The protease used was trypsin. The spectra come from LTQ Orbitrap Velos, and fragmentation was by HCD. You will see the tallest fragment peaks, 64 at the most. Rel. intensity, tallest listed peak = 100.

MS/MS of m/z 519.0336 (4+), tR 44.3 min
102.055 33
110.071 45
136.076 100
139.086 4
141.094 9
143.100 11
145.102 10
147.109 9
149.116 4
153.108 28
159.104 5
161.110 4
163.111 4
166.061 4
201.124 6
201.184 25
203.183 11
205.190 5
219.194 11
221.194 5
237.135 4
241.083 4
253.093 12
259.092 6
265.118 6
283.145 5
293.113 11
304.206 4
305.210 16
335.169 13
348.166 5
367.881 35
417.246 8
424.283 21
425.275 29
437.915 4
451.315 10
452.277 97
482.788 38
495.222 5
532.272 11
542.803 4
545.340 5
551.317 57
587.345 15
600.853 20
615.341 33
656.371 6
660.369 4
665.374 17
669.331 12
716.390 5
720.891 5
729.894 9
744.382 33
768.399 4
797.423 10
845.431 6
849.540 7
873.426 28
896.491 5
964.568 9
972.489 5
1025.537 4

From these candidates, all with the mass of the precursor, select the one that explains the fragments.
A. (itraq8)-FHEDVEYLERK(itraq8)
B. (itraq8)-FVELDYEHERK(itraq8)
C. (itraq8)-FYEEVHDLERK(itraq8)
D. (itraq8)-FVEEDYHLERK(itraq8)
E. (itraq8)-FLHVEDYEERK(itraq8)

Answer: C

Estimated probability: 99%
Fragment matches: 136.076 Y immonium, 452.277 b1, 551.317 y6++, 110.071 H immonium, 482.788 y5++, 367.881 y6+++, 615.341 b2, 102.055 E immonium, 744.382 b3, 425.275 y4++, 873.426 b4, 424.283 a1, 600.853 y7++, 665.374 y8++, 305.210 intact tag, 587.345 a2, 253.093 internal-HD, 669.331 b8++, 293.113 internal-YE, 451.315 y1, 729.894 y9++, 964.568 y5, 849.540 y4, 259.092 internal-EE, 265.118 internal-YE-CO, 656.371 y8-H2O++, 845.431 a4, 716.390 a3, 720.891 y9-H2O++, 495.222 internal-EEVH, 972.489 b5, 237.135 internal-VH, 542.803 y6-NH3++, 241.083 internal-EE-H2O